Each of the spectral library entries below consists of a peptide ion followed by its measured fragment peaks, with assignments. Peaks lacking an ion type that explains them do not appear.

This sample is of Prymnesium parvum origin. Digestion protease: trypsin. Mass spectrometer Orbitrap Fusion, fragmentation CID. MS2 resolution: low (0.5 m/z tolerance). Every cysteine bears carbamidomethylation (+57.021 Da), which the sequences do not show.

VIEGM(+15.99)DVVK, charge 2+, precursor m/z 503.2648
185.18	34	a2
213.14	36	b2
246.19	3	y2
342.21	8	b3
494.15	9	prec-H2O++
589.41	3	y5-H2O
664.35	20	y6
665.30	8	y6 iso1
775.46	5	y7-H2O
793.45	100	y7
794.43	49	y7 iso1
859.38	4	b8
860.27	3	b8 iso1
Match confidence: 99%